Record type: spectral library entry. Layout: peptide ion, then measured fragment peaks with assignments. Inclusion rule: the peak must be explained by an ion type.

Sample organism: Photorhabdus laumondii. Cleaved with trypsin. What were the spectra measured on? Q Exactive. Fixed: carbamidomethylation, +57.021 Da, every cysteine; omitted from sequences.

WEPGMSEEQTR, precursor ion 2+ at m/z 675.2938
104.053  25 Imm-M
127.087  19 int. PG-CO
155.082  171 int. PG
158.092  11 y1-NH3
159.092  90 Imm-W
175.119  51 y1
276.166  23 y2
286.122  64 int. PGM
288.134  158 a2
316.130  161 b2
373.155  18 int. PGMS
404.227  32 y3
440.698  10 y7 2+
502.196  17 int. PGMSE
508.727  48 y9-H2O 2+
517.733  999 y9 2+
533.270  74 y4
644.299  12 y5-H2O
662.310  71 y5
731.333  19 y6-H2O
749.343  237 y6
880.384  114 y7
937.406  266 y8
1016.452  17 y9-H2O
1017.427  19 y9-NH3
1034.458  732 y9
1145.485  13 y10-H2O
1163.501  13 y10
Est. probability: 99%

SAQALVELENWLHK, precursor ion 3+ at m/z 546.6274
129.103  109 y1-H2O
130.087  68 y1-NH3
131.082  999 a2
147.113  146 y1
157.134  161 int. AL-CO
159.077  423 b2
159.092  57 Imm-W
172.108  90 int. AQ-CO
185.129  204 int. AL
185.165  158 int. LV-CO
200.103  191 int. AQ
201.123  101 int. VE-CO
213.160  86 int. LV
215.139  60 int. EL-CO
229.119  162 int. VE
243.134  45 int. EL
251.150  49 int. LH
266.162  113 y2-H2O
271.142  38 int. AQA
284.171  272 y2
284.199  54 int. ALV
287.135  137 b3
313.187  129 int. QAL
342.203  67 int. LVE
358.173  83 b4
397.257  99 y3
413.239  46 int. ALVE
470.257  92 y7 2+
525.772  97 y8-H2O 2+
534.778  124 y8 2+
583.336  86 y4
584.314  179 y9 2+
640.855  54 y10 2+
676.373  82 y11 2+
680.350  44 y5-NH3
697.380  177 y5
731.398  94 y12-H2O 2+
731.893  132 y12-NH3 2+
808.416  63 y6-H2O
809.402  39 y6-NH3
826.421  265 y6
939.505  290 y7
1050.537  84 y8-H2O
1068.549  364 y8
1167.618  167 y9
1280.704  57 y10
Est. probability: 99%

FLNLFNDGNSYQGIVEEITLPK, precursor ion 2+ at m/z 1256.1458
200.140  144 int. LN-CO
226.155  132 y2-H2O
228.135  182 int. LN
233.165  205 a2
244.166  999 y2
261.160  277 b2
341.219  65 int. LNL
357.250  202 y3
358.166  52 int. VEE
375.203  999 b3
458.298  309 y4
460.292  202 a4
471.259  45 b4-NH3
488.288  240 b4
489.299  50 b4 iso1
571.382  177 y5
607.363  92 a5
618.329  58 b5-NH3
635.355  100 b5
700.427  174 y6
749.402  56 b6
829.470  254 y7
847.406  52 b7-NH3
864.431  66 b7
928.537  344 y8
1035.498  39 b9
1098.644  395 y10
1105.501  55 b10-NH3
1122.524  51 b10
1226.705  217 y11
1389.768  198 y12
1396.627  41 b12-NH3
1453.633  43 b13-NH3
1476.797  218 y13
1566.720  56 b14-NH3
1590.838  91 y14
1630.833  45 y15-NH3
1647.864  268 y15
1762.891  195 y16
1859.910  75 y17-NH3
1876.936  333 y17
2006.992  47 y18-NH3
2024.014  215 y18
Est. probability: 99%

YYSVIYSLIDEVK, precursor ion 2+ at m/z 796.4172
129.103  41 y1-H2O
130.087  35 y1-NH3
136.076  999 Imm-Y
147.113  62 y1
159.113  61 int. SV-CO
187.108  61 int. SV
201.124  27 int. SL
246.181  58 y2
249.160  29 int. IY-CO
251.102  46 int. YS
277.155  50 int. IY
282.183  30 int. SVI-H2O
299.139  782 a2
300.192  61 int. SVI
327.134  354 b2
332.160  62 int. YSV-H2O
346.178  42 int. IYS-H2O
350.173  35 int. YSV
357.214  41 y3-H2O
358.161  31 int. IDE
364.187  36 int. IYS
375.225  52 y3
396.156  423 b3-H2O
414.166  196 b3
463.256  50 int. YSVI
477.271  29 int. IYSL
485.242  39 a4
490.252  137 y4
495.225  158 b4-H2O
513.236  36 b4
603.341  91 y5
716.420  81 y6
803.452  250 y7
966.515  516 y8
1079.600  374 y9
1178.671  111 y10
1265.701  370 y11
1428.766  38 y12
Est. probability: 99%